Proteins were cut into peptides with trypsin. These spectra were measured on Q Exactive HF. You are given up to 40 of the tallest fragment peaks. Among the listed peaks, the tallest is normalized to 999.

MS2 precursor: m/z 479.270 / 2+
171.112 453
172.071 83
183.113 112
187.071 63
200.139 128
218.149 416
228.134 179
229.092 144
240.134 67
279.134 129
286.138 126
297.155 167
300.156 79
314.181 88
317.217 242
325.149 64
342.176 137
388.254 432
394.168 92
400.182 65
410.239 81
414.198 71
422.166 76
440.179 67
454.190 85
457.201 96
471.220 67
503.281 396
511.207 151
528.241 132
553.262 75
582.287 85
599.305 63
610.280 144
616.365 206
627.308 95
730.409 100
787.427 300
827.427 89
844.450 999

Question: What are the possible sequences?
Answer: LGGNLDAVAK
Confidence: near certain, 99%

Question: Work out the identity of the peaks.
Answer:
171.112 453 b2
172.071 83 internal-GN
183.113 112 ?
187.071 63 internal-DA
200.139 128 a3
218.149 416 y2
228.134 179 b3
229.092 144 internal-GGN
240.134 67 ?
279.134 129 ?
286.138 126 internal-DAV
297.155 167 ?
300.156 79 internal-LDA
314.181 88 a4
317.217 242 y3
325.149 64 b4-NH3
342.176 137 b4
388.254 432 y4
394.168 92 ?
400.182 65 internal-GNLD
410.239 81 ?
414.198 71 internal-NLDA
422.166 76 ?
440.179 67 ?
454.190 85 ?
457.201 96 ?
471.220 67 ?
503.281 396 y5
511.207 151 ?
528.241 132 ?
553.262 75 b6-NH3
582.287 85 ?
599.305 63 ?
610.280 144 ?
616.365 206 y6
627.308 95 ?
730.409 100 y7
787.427 300 y8
827.427 89 y9-NH3
844.450 999 y9